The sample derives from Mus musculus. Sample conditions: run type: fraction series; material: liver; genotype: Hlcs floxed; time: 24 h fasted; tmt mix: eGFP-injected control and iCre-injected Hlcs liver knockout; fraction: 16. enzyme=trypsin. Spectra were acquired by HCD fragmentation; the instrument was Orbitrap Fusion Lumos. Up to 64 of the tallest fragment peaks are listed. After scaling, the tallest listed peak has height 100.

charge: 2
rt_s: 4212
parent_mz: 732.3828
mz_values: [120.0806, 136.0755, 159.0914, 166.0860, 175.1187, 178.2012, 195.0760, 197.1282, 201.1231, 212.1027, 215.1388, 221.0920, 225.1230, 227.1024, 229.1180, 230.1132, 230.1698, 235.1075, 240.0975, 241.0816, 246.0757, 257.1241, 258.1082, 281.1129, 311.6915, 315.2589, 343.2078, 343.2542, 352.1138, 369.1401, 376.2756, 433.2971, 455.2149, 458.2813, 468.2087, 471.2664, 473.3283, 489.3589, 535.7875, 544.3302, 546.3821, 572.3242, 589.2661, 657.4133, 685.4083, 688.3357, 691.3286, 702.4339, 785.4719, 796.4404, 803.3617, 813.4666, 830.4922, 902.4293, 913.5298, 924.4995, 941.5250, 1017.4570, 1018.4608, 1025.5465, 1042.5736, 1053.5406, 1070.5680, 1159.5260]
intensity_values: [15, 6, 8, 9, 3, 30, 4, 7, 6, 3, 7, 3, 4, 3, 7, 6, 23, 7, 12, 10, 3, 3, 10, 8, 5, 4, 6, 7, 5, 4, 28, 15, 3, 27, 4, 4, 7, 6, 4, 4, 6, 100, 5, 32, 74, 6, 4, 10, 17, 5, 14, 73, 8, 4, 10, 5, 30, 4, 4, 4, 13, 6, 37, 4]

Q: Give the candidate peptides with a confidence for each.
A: [+229.1629]-LDNLQQEIDF
Chance of being right: 99%

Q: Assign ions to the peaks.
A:
120.0806,F immonium
166.0860,y1+
201.1231,int. ID-CO
229.1180,int. ID
230.1132,int. QE-CO
230.1698,whole tag
240.0975,int. QE-H2O
257.1241,int. QQ
258.1082,int. QE
281.1129,y2+
315.2589,a1+
343.2542,b1+
458.2813,b2+
544.3302,a3+
572.3242,b3+
657.4133,a4+
685.4083,b4+
785.4719,a5+
796.4404,b5-NH3+
813.4666,b5+
913.5298,a6+
924.4995,b6-NH3+
941.5250,b6+
1042.5736,a7+
1053.5406,b7-NH3+
1070.5680,b7+